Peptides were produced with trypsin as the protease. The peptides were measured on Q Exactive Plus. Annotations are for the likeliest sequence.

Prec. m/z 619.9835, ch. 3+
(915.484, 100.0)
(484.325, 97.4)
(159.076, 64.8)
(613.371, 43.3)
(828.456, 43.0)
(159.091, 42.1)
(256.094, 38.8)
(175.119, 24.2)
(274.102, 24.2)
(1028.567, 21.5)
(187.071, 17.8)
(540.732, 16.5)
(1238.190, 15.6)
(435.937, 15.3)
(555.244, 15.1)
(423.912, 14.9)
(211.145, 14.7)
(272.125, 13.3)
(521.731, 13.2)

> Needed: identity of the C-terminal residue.
It is arginine (R).

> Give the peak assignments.
ion	m/z
a2	159.08
immonium W	159.09
y1	175.12
b2	187.07
internal PI	211.15
b3-18	256.09
internal AEA	272.13
b3	274.10
y4	484.33
b6-18	555.24
y5	613.37
y7	828.46
y8	915.48
y9	1028.57

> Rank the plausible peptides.
DASVAEAWLSSQEPIVR, probability 99%

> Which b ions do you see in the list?
b2 and b3.

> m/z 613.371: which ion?
m/z 613.371: y5, the last 5 residues (EPIVR), charge 1+.